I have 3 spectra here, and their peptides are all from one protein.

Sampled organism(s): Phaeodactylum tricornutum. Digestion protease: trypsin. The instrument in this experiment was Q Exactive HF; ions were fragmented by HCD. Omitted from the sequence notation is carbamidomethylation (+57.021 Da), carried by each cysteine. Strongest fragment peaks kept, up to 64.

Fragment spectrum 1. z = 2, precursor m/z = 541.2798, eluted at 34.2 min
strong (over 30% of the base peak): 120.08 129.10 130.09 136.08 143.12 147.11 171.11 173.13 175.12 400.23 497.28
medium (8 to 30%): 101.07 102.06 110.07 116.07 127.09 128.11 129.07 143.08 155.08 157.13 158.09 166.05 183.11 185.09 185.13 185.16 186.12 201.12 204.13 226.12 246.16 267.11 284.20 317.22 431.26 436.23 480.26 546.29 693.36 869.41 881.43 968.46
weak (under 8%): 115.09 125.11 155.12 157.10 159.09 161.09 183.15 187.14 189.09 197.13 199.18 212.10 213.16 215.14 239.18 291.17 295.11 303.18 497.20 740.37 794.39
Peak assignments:
m/z 120.08: imm(F)
m/z 129.10: y1-H2O
m/z 130.09: y1-NH3
m/z 147.11: y1
m/z 173.13: a2
m/z 183.11: b2-H2O
m/z 186.12: y2-H2O
m/z 201.12: b2
m/z 204.13: y2
m/z 317.22: y3
m/z 431.26: y4
m/z 546.29: y5
m/z 693.36: y6
m/z 794.39: y7
m/z 881.43: y8
m/z 968.46: y9
Call: LSSTFDNLGK
Match confidence: 0.99
Probably co-isolated: VALVYGQM[Oxidation]NEPPGAR (3+, m/z 539.94): b2 171.11, y1 175.12, y2 246.16, b3 284.20, y3 303.18, y4 400.23, y5 497.28, y7 740.37

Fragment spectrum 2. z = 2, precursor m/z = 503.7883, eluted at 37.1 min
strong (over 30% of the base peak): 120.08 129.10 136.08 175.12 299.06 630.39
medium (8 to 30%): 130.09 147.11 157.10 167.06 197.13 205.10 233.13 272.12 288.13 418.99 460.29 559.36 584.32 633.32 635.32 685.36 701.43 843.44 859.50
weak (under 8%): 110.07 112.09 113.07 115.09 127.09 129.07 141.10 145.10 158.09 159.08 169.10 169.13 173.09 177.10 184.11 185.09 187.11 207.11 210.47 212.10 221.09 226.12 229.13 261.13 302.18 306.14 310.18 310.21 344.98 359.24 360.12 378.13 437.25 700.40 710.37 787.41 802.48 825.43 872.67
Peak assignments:
m/z 112.09: imm(R-NH3)
m/z 120.08: imm(F)
m/z 158.09: y1-NH3
m/z 175.12: y1
m/z 177.10: a2
m/z 205.10: b2
m/z 229.13: y2-NH3
m/z 288.13: b3-H2O
m/z 306.14: b3
m/z 359.24: y3
m/z 460.29: y4
m/z 559.36: y5
m/z 630.39: y6
m/z 701.43: y7
m/z 802.48: y8
m/z 859.50: y9
Call: FGTAAVTLAR
Match confidence: 0.99

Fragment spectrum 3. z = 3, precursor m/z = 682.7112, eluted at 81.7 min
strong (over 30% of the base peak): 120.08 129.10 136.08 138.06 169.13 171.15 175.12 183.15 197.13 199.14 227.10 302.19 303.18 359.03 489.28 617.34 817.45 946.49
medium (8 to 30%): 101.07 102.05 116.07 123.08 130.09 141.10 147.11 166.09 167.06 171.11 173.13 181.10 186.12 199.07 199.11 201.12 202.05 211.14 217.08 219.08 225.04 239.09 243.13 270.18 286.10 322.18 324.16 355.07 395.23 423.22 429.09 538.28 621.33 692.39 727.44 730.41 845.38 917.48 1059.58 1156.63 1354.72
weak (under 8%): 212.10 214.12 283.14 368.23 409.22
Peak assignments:
m/z 101.07: imm(Q)
m/z 102.05: imm(E)
m/z 171.15: a2
m/z 175.12: y1
m/z 199.14: b2
m/z 270.18: b3
m/z 324.16: int. PEP
m/z 423.22: int. PEPV
m/z 489.28: y4
m/z 617.34: y5
m/z 692.39: b7
m/z 730.41: y6
m/z 817.45: y7
m/z 946.49: y8
m/z 1059.58: y9
m/z 1156.63: y10
m/z 1354.72: y12
Call: VVAPEPVPTPLESLQSQVR
Match confidence: 0.99

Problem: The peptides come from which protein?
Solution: SAP domain-containing protein (PHATRDRAFT_43037, B7FQE7).

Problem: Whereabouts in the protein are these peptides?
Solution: FGTAAVTLAR (403-412), VVAPEPVPTPLESLQSQVR (472-490), LSSTFDNLGK (689-698).

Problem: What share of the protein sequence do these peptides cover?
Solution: covered=39; length=1122 residues; coverage=3%